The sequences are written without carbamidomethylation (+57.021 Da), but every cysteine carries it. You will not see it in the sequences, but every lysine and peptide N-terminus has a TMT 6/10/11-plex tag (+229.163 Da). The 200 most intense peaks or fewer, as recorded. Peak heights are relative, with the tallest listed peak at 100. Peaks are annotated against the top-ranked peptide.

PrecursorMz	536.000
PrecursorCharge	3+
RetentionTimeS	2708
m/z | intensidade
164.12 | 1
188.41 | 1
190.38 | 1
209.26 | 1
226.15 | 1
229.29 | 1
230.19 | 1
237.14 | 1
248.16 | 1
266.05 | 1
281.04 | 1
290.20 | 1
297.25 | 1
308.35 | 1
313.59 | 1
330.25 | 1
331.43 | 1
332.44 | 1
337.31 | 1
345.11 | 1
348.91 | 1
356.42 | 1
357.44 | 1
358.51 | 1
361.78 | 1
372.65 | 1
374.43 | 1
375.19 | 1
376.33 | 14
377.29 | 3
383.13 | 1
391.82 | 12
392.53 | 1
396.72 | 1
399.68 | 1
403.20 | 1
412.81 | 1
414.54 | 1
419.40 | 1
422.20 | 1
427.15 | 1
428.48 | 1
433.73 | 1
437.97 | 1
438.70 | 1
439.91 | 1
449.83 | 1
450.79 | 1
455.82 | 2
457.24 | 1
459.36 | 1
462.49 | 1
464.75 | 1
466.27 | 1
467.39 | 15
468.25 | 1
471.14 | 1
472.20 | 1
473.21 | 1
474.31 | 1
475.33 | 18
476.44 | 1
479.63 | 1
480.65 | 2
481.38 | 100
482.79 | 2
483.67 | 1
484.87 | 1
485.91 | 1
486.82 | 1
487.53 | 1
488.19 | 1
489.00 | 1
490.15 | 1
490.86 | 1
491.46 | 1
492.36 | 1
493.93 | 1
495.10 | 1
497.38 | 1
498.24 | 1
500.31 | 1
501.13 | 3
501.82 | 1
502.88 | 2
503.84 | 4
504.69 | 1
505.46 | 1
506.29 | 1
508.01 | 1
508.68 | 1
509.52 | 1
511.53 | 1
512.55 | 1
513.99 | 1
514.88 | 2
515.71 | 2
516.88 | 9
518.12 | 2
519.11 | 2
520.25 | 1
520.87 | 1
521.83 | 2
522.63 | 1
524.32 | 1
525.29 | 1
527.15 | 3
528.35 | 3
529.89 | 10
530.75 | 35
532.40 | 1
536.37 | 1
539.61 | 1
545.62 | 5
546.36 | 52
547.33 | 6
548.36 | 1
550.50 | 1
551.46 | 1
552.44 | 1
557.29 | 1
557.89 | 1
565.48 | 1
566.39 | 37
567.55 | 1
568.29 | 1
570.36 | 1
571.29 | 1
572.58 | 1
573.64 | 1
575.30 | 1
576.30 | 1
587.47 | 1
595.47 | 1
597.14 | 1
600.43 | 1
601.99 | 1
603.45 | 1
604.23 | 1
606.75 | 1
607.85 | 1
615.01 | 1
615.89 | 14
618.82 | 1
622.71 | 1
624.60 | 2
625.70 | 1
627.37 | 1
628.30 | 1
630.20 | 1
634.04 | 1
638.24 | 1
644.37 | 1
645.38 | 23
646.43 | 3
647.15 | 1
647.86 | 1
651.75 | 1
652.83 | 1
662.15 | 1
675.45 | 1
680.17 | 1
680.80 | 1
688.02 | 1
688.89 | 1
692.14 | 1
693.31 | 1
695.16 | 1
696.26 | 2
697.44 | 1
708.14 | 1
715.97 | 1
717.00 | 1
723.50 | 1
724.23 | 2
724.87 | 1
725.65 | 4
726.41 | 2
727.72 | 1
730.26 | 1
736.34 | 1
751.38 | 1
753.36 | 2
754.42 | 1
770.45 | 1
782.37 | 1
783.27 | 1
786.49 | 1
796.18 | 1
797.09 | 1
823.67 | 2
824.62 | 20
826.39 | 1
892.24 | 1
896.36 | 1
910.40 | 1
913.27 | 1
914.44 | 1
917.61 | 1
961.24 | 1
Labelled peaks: 376.33 = y1+ +K, 475.33 = y2+ +V, 546.36 = y3+ +A, 645.38 = y4+ +V, 391.82 = y5++ +H, 824.62 = b7+, 481.38 = b8++ +H, 530.75 = b9++ +V, 566.39 = b10++ +A, 615.89 = b11++ +V, 521.83 = b9-H2O++, 476.44 = y2+ isotope, 547.33 = y3+ isotope, 646.43 = y4+ isotope
Candidates:
* QVAPAGAHVAVK | 99%
Chemical formula: C67[13C]8H126N18[15N]2O18 | Explained intensity: 69% | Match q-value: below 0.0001 | From protein: Polynucleotide 5'-hydroxyl-kinase NOL9 (Nol9, Q3TZX8) | Location: 64-75 | Species: Mus musculus | Measured neutral mass: 1604.978 Da | Order taken from the database: Q1-A7

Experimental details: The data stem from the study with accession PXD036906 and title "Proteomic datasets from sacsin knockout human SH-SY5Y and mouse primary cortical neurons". The sample was sourced from Mus musculus. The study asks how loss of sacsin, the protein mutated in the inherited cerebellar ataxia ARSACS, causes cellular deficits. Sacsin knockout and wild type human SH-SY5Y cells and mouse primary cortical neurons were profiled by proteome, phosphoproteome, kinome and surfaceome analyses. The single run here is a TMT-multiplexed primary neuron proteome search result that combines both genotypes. The digesting enzyme was trypsin. Fragmentation: CID. Low-resolution MS/MS; allow 0.5 m/z on fragment masses.